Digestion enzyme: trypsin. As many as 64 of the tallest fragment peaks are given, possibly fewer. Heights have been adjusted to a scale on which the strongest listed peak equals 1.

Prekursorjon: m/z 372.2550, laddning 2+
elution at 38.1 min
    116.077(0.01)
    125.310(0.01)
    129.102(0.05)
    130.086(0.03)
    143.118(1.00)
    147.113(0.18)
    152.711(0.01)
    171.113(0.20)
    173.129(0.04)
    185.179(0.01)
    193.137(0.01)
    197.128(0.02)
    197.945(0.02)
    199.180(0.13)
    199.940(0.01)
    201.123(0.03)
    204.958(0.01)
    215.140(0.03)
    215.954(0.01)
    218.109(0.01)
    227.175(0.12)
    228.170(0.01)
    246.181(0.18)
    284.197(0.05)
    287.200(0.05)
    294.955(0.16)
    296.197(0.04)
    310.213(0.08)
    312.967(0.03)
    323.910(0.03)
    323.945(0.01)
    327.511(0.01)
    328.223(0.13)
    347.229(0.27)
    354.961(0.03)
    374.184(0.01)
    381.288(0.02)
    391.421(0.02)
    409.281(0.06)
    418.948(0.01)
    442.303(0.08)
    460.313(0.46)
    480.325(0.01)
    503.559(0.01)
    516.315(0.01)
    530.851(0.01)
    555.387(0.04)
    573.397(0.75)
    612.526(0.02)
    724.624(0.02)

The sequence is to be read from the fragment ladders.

The precursor at m/z 372.2550, charge 2+, has a neutral mass of 742.495 Da.

y ions, from the C-terminus, starting at water plus a proton (19.018):
y1 147.113: +128.095 = K
y2 246.181: +99.068 = V
y3 347.229: +101.048 = T
y4 460.313: +113.084 = L/I
y5 573.397: +113.084 = L/I
Gap between the last y ion and the whole peptide (MH+): 170.11 = a gap that could be A + V, or G + L/I

The b-ion series, read from the N-terminus, with a start of 1.007 (one proton):
b2 171.113: +170.106 = a gap that could be A + V, or G + L/I
b3 284.197: +113.084 = L/I

Combined: {170.106}LLTVK. These steps give only the mass of each gap. Read L as L or I.

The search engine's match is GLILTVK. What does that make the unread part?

Gap 170.106 -> GL (170.106)
Its calculated mass is 742.495 Da, and the precursor gives 742.495.

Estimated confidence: very strong
Explained peaks: 129.102 y1-H2O; 130.086 y1-NH3; 143.118 a2; 147.113 y1; 171.113 b2; 173.129 internal-TV-CO; 197.128 internal-LT-H2O; 199.180 internal-LI-CO; 201.123 internal-TV; 215.140 internal-LT; 227.175 internal-LI; 228.170 y2-H2O; 246.181 y2; 284.197 b3; 287.200 y5++; 310.213 internal-ILT-H2O; 328.223 internal-ILT; 347.229 y3; 442.303 y4-H2O; 460.313 y4; 555.387 y5-H2O; 573.397 y5